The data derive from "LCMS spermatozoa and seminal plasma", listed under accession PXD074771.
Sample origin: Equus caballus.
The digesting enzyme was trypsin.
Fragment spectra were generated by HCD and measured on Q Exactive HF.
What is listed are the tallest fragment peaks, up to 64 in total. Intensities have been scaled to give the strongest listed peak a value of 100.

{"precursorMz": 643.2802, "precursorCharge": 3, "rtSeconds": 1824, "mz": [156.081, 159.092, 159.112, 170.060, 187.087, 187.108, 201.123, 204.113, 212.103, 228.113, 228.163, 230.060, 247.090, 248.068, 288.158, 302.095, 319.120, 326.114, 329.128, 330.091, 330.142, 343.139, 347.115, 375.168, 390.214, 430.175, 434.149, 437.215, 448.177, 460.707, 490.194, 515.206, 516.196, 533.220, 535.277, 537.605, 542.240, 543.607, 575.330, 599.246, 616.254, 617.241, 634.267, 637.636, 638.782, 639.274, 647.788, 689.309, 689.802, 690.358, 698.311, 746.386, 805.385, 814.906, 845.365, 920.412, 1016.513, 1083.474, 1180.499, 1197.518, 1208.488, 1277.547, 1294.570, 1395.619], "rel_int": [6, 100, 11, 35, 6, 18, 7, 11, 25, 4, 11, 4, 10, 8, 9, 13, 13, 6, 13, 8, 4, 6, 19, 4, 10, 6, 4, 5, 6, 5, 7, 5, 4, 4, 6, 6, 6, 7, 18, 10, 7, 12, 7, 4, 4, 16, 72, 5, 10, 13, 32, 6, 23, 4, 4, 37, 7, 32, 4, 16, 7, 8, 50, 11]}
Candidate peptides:
1) WC(cam)SVTPNYDDDKGWK(cam): 60%
2) WC(cam)SVTPNYDDDK(cam)GWK: 15%
Same sequence; the site is what is uncertain.
Neutral mass: 1926.819 Da
Explained peaks, taking the likeliest candidate: 390.21: y(2); 575.33: y(4); 690.36: y(5); 805.39: y(6); 920.41: y(7); 460.71: y(7)²⁺; 1083.47: y(8); 542.24: y(8)²⁺; 1197.52: y(9); 1294.57: y(10); 647.79: y(10)²⁺; 1395.62: y(11); 698.31: y(11)²⁺; 347.12: b(2); 434.15: b(3); 533.22: b(4); 634.27: b(5); 845.37: b(7); 187.11: y(1)-NH3; 1180.50: y(9)-NH3; 1277.55: y(10)-NH3; 638.78: y(10)-H2O²⁺; 639.27: y(10)-NH3²⁺; 689.31: y(11)-H2O²⁺; 689.80: y(11)-NH3²⁺; 515.21: b(4)-H2O; 616.25: b(5)-H2O; 319.12: a(2); 201.12: VT internal; 212.10: PN internal; 230.06: C(cam)S-H2O internal; 248.07: C(cam)S internal; 375.17: PNY internal; 490.19: PNYD internal; 159.09: W immonium